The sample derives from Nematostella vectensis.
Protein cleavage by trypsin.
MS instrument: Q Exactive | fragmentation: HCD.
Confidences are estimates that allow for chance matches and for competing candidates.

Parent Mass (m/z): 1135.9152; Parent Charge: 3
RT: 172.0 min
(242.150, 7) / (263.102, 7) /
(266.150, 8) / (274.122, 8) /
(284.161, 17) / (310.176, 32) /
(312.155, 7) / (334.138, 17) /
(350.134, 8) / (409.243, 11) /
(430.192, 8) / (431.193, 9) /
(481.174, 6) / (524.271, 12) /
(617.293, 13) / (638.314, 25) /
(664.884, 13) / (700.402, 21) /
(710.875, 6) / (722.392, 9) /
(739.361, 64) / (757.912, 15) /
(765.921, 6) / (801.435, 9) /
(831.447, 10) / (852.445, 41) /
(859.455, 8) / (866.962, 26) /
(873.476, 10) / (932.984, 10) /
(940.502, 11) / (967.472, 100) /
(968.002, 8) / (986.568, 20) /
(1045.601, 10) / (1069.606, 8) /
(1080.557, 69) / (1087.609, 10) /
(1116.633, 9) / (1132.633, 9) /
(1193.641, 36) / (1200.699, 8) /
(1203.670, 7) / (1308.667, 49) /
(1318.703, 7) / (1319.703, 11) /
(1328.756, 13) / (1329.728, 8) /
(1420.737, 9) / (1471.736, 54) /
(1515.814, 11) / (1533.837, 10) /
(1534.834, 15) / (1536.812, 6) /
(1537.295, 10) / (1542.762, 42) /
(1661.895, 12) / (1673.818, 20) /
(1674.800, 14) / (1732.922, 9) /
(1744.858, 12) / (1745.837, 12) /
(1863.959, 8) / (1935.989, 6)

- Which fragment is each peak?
  310.176 = y2 +YK | 409.243 = y3 +V | 524.271 = y4 +D | 638.314 = y5 +N | 739.361 = y6 +T | 852.445 = y7 +I | 967.472 = y8 +D | 1080.557 = y9 +L | 1193.641 = y10 +L | 1308.667 = y11 +D | 1471.736 = y12 +Y | 1542.762 = y13 +A | 1673.818 = y14 +M | 1744.858 = y15 +A | 1536.812 = y27^2 | 334.138 = b3 +AFD | 431.193 = b4 +P | 617.293 = b6 +VS | 940.502 = b9 +PLL | 1319.703 = b12 +HEL | 1420.737 = b13 +T | 710.875 = b13^2 | 1533.837 = b14 +L | 1661.895 = b15 +Q | 831.447 = b15^2 | 1732.922 = b16 +A | 866.962 = b16^2 | 1863.959 = b17 +M | 968.002 = b18^2 +A | 1515.814 = b14-18 | 242.150 = LQ internal | 263.102 = FD internal | 266.150 = PVS-18 internal | 274.122 = AMA internal | 284.161 = PVS internal | 312.155 = DPV internal | 350.134 = AYD internal | 430.192 = TNDV internal | 481.174 = MAYD internal | 1534.834 = b14 iso1

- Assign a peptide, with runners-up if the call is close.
  - AFDPVSPLLHELTLQAMAYDLLDITNDVYK 0.99

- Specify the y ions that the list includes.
  y2, y3, y4, y5, y6, y7, y8, y9, y10, y11, y12, y13, y14, y15 and y27.

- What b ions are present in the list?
  b3, b4, b6, b9, b12, b13, b14, b15, b16, b17 and b18.

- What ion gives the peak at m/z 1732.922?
  The identity of the m/z 1732.922 peak is b16: the first 16 residues (AFDPVSPLLHELTLQA), charge 1+.